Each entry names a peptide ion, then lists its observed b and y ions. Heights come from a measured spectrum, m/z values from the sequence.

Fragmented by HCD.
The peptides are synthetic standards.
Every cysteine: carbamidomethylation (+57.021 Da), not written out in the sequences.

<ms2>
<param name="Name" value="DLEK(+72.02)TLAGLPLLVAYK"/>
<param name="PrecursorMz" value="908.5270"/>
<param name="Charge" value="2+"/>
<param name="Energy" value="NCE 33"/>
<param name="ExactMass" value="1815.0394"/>
<mass_to_charge>147.11 229.12 310.18 358.16 381.21 480.28 558.28 593.37 659.32 706.45 772.41 803.50 843.45 900.47 916.59 973.61 1013.55 1044.65 1157.73 1258.78 1458.89</mass_to_charge>
<i>22 36 23 19 52 45 19 17 16 3 5 100 4 7 15 97 4 88 47 54 7</i>
<annotation>"y1" "b2" "y2" "b3" "y3" "y4" "b4" "y5" "b5" "y6" "b6" "y7" "b7" "b8" "y8" "y9" "b9" "y10" "y11" "y12" "y13"</annotation>
</ms2>

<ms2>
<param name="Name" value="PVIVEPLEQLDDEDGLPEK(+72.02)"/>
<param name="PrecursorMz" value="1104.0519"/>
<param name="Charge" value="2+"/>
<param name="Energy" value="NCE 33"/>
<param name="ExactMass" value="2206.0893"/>
<mass_to_charge>197.13 310.21 348.18 409.28 445.23 538.32 558.31 615.33 730.36 835.39 859.40 974.43 1089.46 1202.54 1330.60 1459.64 1572.73 1669.78 1798.82</mass_to_charge>
<i>100 71 2 22 29 13 2 6 3 5 5 6 8 6 4 5 3 21 3</i>
<annotation>"b2" "b3" "y2" "b4" "y3" "b5" "y4" "y5" "y6" "y14++" "y7" "y8" "y9" "y10" "y11" "y12" "y13" "y14" "y15"</annotation>
</ms2>

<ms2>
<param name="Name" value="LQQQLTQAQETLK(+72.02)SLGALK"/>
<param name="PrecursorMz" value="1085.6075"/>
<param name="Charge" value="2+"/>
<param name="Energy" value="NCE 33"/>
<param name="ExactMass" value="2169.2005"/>
<mass_to_charge>147.11 242.15 260.20 331.23 370.21 388.26 498.27 501.34 588.37 611.35 712.40 788.49 901.57 911.49 1002.62 1131.66 1259.72 1330.76 1458.82 1559.86 1672.95 1801.01</mass_to_charge>
<i>16 96 20 9 63 57 46 35 97 25 10 63 30 11 48 52 46 94 47 100 42 7</i>
<annotation>"y1" "b2" "y2" "y3" "b3" "y4" "b4" "y5" "y6" "b5" "b6" "y7" "y8" "b8" "y9" "y10" "y11" "y12" "y13" "y14" "y15" "y16"</annotation>
</ms2>

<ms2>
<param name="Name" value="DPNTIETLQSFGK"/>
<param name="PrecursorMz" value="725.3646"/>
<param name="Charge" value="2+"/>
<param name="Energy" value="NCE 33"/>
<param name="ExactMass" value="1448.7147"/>
<mass_to_charge>147.11 204.13 213.09 327.13 351.20 428.18 438.23 541.26 566.29 619.32 679.38 780.43 909.47 1022.55 1123.60 1237.64 1303.62</mass_to_charge>
<i>100 5 9 4 5 6 8 2 4 2 3 9 14 11 5 3 87</i>
<annotation>"y1" "y2" "b2" "b3" "y3" "b4" "y4" "b5" "y5" "y11++" "y6" "y7" "y8" "y9" "y10" "y11" "b12"</annotation>
</ms2>

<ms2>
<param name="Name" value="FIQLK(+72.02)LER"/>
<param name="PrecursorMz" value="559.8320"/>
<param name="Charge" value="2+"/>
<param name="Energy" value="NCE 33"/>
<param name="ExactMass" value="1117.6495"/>
<mass_to_charge>175.12 261.16 304.16 309.18 389.22 417.25 429.76 502.30 617.36 730.45 858.50 971.59</mass_to_charge>
<i>22 13 12 2 12 19 3 1 28 51 100 7</i>
<annotation>"y1" "b2" "y2" "y4++" "b3" "y3" "y6++" "b4" "y4" "y5" "y6" "y7"</annotation>
</ms2>

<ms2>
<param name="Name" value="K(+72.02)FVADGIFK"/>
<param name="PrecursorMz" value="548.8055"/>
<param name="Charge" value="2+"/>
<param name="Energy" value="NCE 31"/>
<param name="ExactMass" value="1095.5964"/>
<mass_to_charge>147.11 294.18 345.68 348.19 375.21 407.27 447.26 448.75 464.29 518.30 579.31 633.32 650.35 690.35 749.42 803.43 896.49</mass_to_charge>
<i>28 60 1 41 1 3 26 1 28 3 24 5 67 4 100 2 45</i>
<annotation>"y1" "y2" "b6++" "b2" "y7++" "y3" "b3" "y8++" "y4" "b4" "y5" "b5" "y6" "b6" "y7" "b7" "y8"</annotation>
</ms2>

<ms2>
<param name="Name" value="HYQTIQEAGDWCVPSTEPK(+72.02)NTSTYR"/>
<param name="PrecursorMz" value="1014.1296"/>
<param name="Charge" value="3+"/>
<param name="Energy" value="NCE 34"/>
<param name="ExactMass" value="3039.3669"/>
<mass_to_charge>175.12 643.32 665.30 726.85 741.35 900.42 971.46 1038.52 1143.51 1167.56 1452.70</mass_to_charge>
<i>40 18 16 15 19 23 20 90 32 17 100</i>
<annotation>"y1" "b5" "b11++" "y12++" "y6" "b7" "b8" "y8" "b10" "y9" "y12"</annotation>
</ms2>

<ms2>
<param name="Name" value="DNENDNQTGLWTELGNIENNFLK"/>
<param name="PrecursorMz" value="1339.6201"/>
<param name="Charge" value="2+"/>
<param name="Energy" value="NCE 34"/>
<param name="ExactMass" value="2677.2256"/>
<mass_to_charge>147.11 230.08 635.35 764.39 1048.54 1161.63 1391.72</mass_to_charge>
<i>43 42 63 100 81 40 51</i>
<annotation>"y1" "b2" "y5" "y6" "y9" "y10" "y12"</annotation>
</ms2>